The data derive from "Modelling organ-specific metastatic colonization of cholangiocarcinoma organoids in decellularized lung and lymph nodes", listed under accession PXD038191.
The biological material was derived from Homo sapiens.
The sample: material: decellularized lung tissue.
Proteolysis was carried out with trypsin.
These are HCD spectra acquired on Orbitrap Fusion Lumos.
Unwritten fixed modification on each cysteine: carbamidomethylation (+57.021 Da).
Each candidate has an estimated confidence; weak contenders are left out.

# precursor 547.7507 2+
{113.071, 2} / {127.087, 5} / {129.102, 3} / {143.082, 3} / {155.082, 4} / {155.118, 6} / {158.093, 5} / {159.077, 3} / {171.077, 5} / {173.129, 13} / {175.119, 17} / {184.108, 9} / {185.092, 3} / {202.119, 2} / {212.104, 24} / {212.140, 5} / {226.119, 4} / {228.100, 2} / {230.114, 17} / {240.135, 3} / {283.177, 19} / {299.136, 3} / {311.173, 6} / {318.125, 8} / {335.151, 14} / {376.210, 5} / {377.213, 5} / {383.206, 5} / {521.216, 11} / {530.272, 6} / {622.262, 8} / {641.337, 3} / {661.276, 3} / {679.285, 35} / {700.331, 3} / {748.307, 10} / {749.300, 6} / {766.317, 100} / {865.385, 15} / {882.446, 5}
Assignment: AGTVSGTGECR
ID confidence: 99%
Elemental formula: C41H71N15O18S; Theoretical neutral mass: 1093.4822 Da; Intensity explained: 69%; Backbone bonds with an ion: 7 of 10; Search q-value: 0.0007; Protein: Laminin subunit alpha-3 (LAMA3, Q16787); Position in protein: 636-646; Species: Homo sapiens; Precursor neutral mass: 1093.487 Da
Assignments: 175.119 [y1] | 335.151 [y2] | 521.216 [y4] | 622.262 [y5] | 679.285 [y6] | 766.317 [y7] | 865.385 [y8] | 230.114 [b3] | 158.093 [y1-NH3] | 318.125 [y2-NH3] | 661.276 [y6-H2O] | 748.307 [y7-H2O] | 212.104 [b3-H2O] | 311.173 [b4-H2O] | 202.119 [a3] | 159.077 [int GT]